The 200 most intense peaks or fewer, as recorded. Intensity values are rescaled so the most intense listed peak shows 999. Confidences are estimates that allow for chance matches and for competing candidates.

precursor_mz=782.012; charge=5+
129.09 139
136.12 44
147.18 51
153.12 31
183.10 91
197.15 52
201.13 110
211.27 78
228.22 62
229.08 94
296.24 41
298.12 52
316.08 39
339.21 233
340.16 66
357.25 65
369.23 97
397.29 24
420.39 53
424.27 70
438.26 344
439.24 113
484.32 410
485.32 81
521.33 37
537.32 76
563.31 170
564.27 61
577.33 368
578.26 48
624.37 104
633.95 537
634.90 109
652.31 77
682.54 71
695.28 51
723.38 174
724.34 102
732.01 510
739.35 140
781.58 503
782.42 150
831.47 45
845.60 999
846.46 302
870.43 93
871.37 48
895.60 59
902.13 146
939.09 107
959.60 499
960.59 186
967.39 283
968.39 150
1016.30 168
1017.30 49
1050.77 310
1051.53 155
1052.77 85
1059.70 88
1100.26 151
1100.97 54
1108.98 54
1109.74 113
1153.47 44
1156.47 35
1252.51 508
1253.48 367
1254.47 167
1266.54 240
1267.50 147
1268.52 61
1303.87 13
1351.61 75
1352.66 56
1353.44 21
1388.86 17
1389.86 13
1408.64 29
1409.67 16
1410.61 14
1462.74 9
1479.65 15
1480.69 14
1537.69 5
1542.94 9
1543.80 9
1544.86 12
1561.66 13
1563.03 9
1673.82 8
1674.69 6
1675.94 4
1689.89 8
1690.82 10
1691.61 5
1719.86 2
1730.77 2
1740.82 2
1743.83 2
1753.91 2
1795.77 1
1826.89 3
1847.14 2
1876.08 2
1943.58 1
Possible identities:
#1 RYQDAPGVEHIPVVQIDLSVPLKVPGMPMSDQYVK (confidence 99%)
Mods: none; Monoisotopic mass: 3905.0220 Da; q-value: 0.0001; Taxon: Mus musculus; Order not fixed by the main ion series: R1-D4, A5-H10, V14-I16, L18-S19, V20-K23, P25-M27, Q32-V34
Matched peaks: 845.60 b15++ or y15++; 633.95 b11++; 732.01 b13++; 1252.51 y11; 959.60 b17++; 484.32 y8++; 577.33 b10++; 1253.48 y11 isotope; 1050.77 b19-H2O++ or b29-H2O+++; 967.39 y8; 1266.54 b11; 563.31 b4; 1016.30 b9 or b18++; 1100.26 b20-H2O++ or y20-H2O++; 968.39 y8 isotope; 1267.50 b11 isotope; 902.13 b16++; 739.35 y6; 129.09 a1 or y1-H2O; 229.08 y2-NH3; 870.43 y7; 1059.70 b19++; 652.31 y5; 537.32 y4; 1351.61 y12; 682.54 b12++; 228.22 y2-H2O; 564.27 b4 isotope; 1352.66 y12 isotope; 147.18 y1; 871.37 y7 isotope; 1153.47 b10; 136.12 Imm-Y

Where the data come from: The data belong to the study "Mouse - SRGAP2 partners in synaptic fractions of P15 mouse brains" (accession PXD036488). This one is from Mus musculus. Sample details: strain: Swiss; material: brain synaptic membrane fraction; time: postnatal day 15; extract: co-immunoprecipitation, on-bead tryptic digest. The enzyme used for digestion was trypsin. How were the spectra acquired? On Orbitrap Fusion, using HCD. Fragment masses are of low resolution, good to about 0.5 m/z.